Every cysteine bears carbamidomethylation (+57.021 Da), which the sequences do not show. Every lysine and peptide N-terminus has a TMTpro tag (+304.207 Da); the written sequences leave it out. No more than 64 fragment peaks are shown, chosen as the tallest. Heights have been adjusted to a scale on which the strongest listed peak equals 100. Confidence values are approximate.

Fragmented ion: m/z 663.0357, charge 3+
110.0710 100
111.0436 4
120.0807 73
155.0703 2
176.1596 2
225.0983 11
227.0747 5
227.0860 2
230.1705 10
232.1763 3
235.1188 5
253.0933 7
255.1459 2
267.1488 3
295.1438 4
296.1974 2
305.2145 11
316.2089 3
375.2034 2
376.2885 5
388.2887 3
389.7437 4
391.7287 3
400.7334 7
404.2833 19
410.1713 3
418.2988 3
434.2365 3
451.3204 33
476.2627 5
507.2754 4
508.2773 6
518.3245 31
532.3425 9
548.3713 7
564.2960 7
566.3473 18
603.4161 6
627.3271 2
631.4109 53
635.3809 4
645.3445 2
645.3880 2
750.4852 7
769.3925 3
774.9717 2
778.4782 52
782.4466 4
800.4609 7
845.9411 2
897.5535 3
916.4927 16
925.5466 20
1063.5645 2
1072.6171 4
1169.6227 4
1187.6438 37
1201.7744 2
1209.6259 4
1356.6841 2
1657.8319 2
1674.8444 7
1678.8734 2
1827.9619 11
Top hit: VNLFFFDHPDK 99%
Molecular formula: C83[13C]14H141N17[15N]4O23; Calculated mass: 1986.0860 Da; Precursor error: -0.4 ppm; Precursor neutral mass: 1986.085 Da; Residues whose order the peaks leave open: H8-P9
What each peak is:
y1: 451.3204
y2: 566.3473
y4: 800.4609
y4 2+: 400.7334
y7: 1209.6259
y8: 1356.6841
b1: 404.2833
b2: 518.3245
b3: 631.4109
b4: 778.4782
b5: 925.5466
b6: 1072.6171
b7: 1187.6438
y3-H2O: 645.3880
y4-H2O: 782.4466
y4-H2O 2+: 391.7287
b7-H2O: 1169.6227
a1: 376.2885
a3: 603.4161
a4: 750.4852
a5: 897.5535
int. DH-CO: 225.0983
int. HP: 235.1188
int. DH: 253.0933
int. FF-CO: 267.1488
int. FF: 295.1438
int. NLF: 375.2034
int. FFD: 410.1713
imm H: 110.0710
imm F: 120.0807
whole tag: 305.2145

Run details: The sample was digested using trypsin. Instrument of acquisition: Orbitrap Exploris 480. Peaks come from MaxQuant's processed lists, in which most multiply charged fragments are given as 1+.